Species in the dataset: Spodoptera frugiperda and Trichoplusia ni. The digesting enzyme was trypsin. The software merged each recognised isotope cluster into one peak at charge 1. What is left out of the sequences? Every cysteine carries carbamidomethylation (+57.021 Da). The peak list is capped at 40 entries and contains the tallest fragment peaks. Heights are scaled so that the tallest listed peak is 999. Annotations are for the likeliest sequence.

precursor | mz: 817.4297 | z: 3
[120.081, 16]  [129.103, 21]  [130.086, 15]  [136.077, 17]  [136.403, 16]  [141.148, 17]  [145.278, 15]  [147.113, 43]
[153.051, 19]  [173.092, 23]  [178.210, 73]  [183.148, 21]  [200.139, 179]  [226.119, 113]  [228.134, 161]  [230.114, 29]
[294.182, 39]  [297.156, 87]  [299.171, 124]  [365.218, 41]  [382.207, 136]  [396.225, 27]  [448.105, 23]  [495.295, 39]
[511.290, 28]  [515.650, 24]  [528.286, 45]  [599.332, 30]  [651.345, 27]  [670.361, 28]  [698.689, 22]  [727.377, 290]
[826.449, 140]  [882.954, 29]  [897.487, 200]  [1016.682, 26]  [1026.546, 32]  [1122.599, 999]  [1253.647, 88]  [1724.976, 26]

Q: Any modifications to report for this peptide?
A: Nope.

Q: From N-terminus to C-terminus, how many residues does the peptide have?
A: It contains 24 residues.

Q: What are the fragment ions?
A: y1 +K (147.113); y2 +F (294.182); y3 +A (365.218); y4 +Y (528.286); y6 +AA (670.361); y7 +G (727.377); y8 +V (826.449); y11 +PQA (1122.599); y12 +M (1253.647); b2 +NL (228.134); b3 +A (299.171); b9 (897.487); y1-H2O (129.103); y1-NH3 (130.086); b4-H2O (382.207); b5-H2O (495.295); a2 (200.139); internal AT (173.092); internal PQ (226.119); internal TQ (230.114); internal PQA (297.156); internal PQAV (396.225); internal PLATQ (511.290); imm(F) (120.081); imm(Y) (136.077)

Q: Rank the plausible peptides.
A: NLATISSPLATQMPQAVGAAYAFK
How sure: 99%